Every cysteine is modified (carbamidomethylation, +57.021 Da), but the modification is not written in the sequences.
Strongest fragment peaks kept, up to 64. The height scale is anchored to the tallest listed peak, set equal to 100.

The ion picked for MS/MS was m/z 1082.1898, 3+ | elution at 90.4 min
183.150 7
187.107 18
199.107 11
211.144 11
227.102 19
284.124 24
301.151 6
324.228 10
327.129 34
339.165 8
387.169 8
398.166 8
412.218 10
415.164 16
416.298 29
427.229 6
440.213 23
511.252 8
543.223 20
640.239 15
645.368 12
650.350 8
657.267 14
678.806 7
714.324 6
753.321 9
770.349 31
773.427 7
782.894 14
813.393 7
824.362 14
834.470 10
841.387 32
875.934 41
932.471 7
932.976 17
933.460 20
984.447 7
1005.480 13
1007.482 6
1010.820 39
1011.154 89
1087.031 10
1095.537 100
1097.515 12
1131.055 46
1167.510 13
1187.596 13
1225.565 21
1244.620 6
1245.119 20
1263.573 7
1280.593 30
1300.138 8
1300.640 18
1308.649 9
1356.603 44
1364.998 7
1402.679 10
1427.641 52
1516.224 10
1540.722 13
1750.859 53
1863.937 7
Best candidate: DVPEGMQNLAPNDLPLLAMEYCQGGDLRK
Posterior probability: 99%
Other contenders: nothing close
Mods: only the fixed ones | Calculated mass: 3243.5363 Da | Mass error: +3.5 ppm | Explained intensity: 75% | Bonds covered: 17 of 28 | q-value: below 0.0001 | Species: Homo sapiens | Measured neutral mass: 3243.548 Da | Residues the ladder does not order: D1-V2, P3-E4, G5-M6, P11-D13, P15-L16, E20-Y21, G24-D26, L27-K29
Assignments:
183.150 7 int LP-CO
187.107 18 a2
199.107 11 int PE-CO
211.144 11 int LP
227.102 19 int PE
284.124 24 int PEG
301.151 6 n/a
324.228 10 int LPL
327.129 34 int PND
339.165 8 n/a
387.169 8 n/a
398.166 8 int APND
412.218 10 n/a
415.164 16 int PEGM
416.298 29 y3
427.229 6 int QNLA
440.213 23 int PNDL
511.252 8 n/a
543.223 20 int PEGMQ
640.239 15 n/a
645.368 12 y6
650.350 8 int PNDLPL
657.267 14 int PEGMQN
678.806 7 y11++
714.324 6 y12++
753.321 9 n/a
770.349 31 n/a
773.427 7 y7
782.894 14 n/a
813.393 7 n/a
824.362 14 n/a
834.470 10 n/a
841.387 32 n/a
875.934 41 y15++
932.471 7 y16++
932.976 17 n/a
933.460 20 y8
984.447 7 b9
1005.480 13 n/a
1007.482 6 n/a
1010.820 39 y27+++
1011.154 89 y27+++ isotope
1087.031 10 y19-NH3++
1095.537 100 y19++
1097.515 12 n/a
1131.055 46 y20++
1167.510 13 n/a
1187.596 13 y21++
1225.565 21 y10
1244.620 6 y22++
1245.119 20 n/a
1263.573 7 n/a
1280.593 30 n/a
1300.138 8 y23-NH3++
1300.640 18 y23-NH3++ isotope
1308.649 9 y23++
1356.603 44 y11
1364.998 7 n/a
1402.679 10 y25++
1427.641 52 y12
1516.224 10 n/a
1540.722 13 y13
1750.859 53 y15
1863.937 7 y16

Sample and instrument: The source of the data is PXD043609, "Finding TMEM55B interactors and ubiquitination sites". This one is from Homo sapiens. Experimental condition: strain: U2OS; material: cells; genotype: overexpression of TMEM55B-GFP; extract: GFP immunoprecipitation, gel bands. Peptides were produced with trypsin as the protease. Mass spectrometer Orbitrap Fusion Lumos, fragmentation HCD.